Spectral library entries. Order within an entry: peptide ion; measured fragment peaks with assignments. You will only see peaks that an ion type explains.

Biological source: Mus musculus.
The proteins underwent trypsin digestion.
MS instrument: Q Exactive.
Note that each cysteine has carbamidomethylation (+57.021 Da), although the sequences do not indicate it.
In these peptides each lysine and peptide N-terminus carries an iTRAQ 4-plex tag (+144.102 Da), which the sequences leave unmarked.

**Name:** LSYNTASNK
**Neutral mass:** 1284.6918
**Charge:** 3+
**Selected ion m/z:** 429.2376
peak,mass,RelativeIntensity [%],Ion
1,136.076,30,imm. Y
2,145.108,38,intact tag
3,230.198,10,a1
4,258.193,24,b1
5,291.215,68,y1
6,327.215,9,b2-H2O
7,345.225,29,b2
8,388.231,25,y2-NH3
9,405.258,34,y2
10,474.280,6,y3-H2O
11,475.262,9,y3-NH3
12,480.294,32,a3
13,490.280,20,b3-H2O
14,492.290,100,y3
15,508.289,45,b3
16,545.318,7,y4-H2O
17,563.328,15,y4
18,594.338,9,a4
19,622.332,65,b4
20,705.370,26,b5-H2O
21,723.381,8,b5
Confidence: 99%

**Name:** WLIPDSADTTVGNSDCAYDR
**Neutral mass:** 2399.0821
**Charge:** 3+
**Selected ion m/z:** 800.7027
peak,mass,RelativeIntensity [%],Ion
1,136.076,15,imm. Y
2,145.108,12,intact tag
3,175.119,43,y1
4,185.092,10,int(PD-CO)
5,213.087,8,int(PD)
6,282.108,19,int(PDS-H2O)
7,290.146,7,y2
8,300.118,12,int(PDS)
9,331.189,21,b1
10,444.272,67,b2
11,453.209,8,y3
12,486.183,20,int(PDSAD)
13,524.245,8,y4
14,529.362,14,a3
15,557.357,100,b3
16,684.277,30,y5
17,769.439,15,b5
18,838.459,10,b6-H2O
19,886.334,9,y7
20,1000.380,12,y8
21,1040.377,11,y9-NH3
22,1042.531,8,b8
23,1057.400,58,y9
24,1156.467,12,y10
Confidence: 99%

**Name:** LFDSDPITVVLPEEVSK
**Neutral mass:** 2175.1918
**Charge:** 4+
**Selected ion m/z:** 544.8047
peak,mass,RelativeIntensity [%],Ion
1,120.081,29,imm. F
2,145.108,17,intact tag
3,173.128,23,int(TV-CO)
4,199.107,13,int(PE-CO)
5,199.144,8,int(VV)
6,201.123,35,int(TV)
7,227.103,19,int(PE)
8,258.194,14,b1
9,291.215,45,y1
10,300.192,16,int(TVV)
11,356.144,19,int(PEE)
12,378.247,82,y2
13,405.261,8,b2
14,416.729,23,y6²⁺
15,477.316,30,y3
16,520.289,21,b3
17,606.362,19,y4
18,704.339,13,b5-H2O
19,722.348,100,b5
20,735.402,8,y5
21,819.400,10,b6
22,832.454,31,y6
23,1015.525,19,b8-H2O
Confidence: 99%

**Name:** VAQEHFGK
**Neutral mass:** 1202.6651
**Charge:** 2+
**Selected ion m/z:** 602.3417
peak,mass,RelativeIntensity [%],Ion
1,110.071,31,imm. H
2,145.108,56,intact tag
3,216.182,18,a1
4,244.177,27,b1
5,267.109,10,int(EH)
6,291.214,66,y1
7,315.215,21,b2
8,348.236,95,y2
9,415.278,15,a3
10,443.273,35,b3
11,466.205,12,int(AQEH)
12,495.305,100,y3
13,544.322,12,a4
14,572.316,45,b4
15,632.364,56,y4
16,681.381,13,a5
17,709.375,16,b5
18,743.395,14,y5-H2O
19,761.407,21,y5
20,872.439,12,y6-NH3
21,960.502,40,y7
Confidence: 99%

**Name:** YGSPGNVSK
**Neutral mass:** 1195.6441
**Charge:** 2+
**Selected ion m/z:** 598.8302
peak,mass,RelativeIntensity [%],Ion
1,145.108,100,intact tag
2,269.123,15,int(PGN)
3,280.176,9,a1
4,291.215,88,y1
5,308.171,17,b1
6,378.246,71,y2
7,424.231,19,a3
8,434.216,34,b3-H2O
9,452.227,28,b3
10,477.315,21,y3
11,589.822,12,precursor-H2O²⁺
12,648.378,12,y5
13,720.341,16,b6
14,745.434,72,y6
15,832.464,14,y7
16,889.492,28,y8
Confidence: 99%

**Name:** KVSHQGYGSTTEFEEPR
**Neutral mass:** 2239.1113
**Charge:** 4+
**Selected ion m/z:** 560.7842
peak,mass,RelativeIntensity [%],Ion
1,102.055,14,imm. E
2,110.071,10,imm. H
3,120.081,42,imm. F
4,136.076,19,imm. Y
5,145.108,11,intact tag
6,175.119,27,y1
7,255.145,31,y2-NH3
8,272.172,100,y2
9,309.187,9,b6³⁺
10,370.736,15,b4²⁺
11,401.214,20,y3
12,434.766,32,b5²⁺
13,463.277,47,b6²⁺
14,512.246,10,y4-H2O
15,530.258,44,y4
16,544.809,19,b7²⁺
17,573.319,37,b8²⁺
18,607.830,27,b9-H2O²⁺
19,616.836,10,b9²⁺
20,658.354,11,b10-H2O²⁺
21,677.326,64,y5
22,712.472,9,a4
23,740.466,17,b4
24,788.358,12,y6-H2O
25,806.369,25,y6
Confidence: 99%